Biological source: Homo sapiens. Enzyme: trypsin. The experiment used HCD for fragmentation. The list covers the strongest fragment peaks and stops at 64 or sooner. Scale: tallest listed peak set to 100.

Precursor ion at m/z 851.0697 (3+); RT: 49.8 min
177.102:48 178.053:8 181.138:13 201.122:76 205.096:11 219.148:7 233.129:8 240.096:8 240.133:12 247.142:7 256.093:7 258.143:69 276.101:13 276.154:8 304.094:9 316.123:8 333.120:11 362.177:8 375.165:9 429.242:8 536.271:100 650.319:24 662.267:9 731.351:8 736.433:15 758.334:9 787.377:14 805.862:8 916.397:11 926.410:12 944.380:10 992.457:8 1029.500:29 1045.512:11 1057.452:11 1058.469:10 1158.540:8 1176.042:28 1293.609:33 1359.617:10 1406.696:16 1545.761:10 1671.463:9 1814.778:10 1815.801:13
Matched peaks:
276.154 → y2 +EK
536.271 → y4 +PY
650.319 → y5 +N
787.377 → y6 +H
1029.500 → y8 +LE
1293.609 → y10 +TY
1406.696 → y11 +I
201.122 → b2 +TV
258.143 → b3 +G
240.133 → b3-H2O
177.102 → int(GF-CO)
205.096 → int(GF)
316.123 → int(NNS)
375.165 → int(NPY)
Interpretation: TVGFGTNNSEHITYLEHNPYEK via the M+1 peak (low, 55%) or TVGFGTN(deam)NSEHITYLEHNPYEK (very low, 15%) or TVGFGTNN(deam)SEHITYLEHNPYEK (very low, 15%)
Protein's organism: Homo sapiens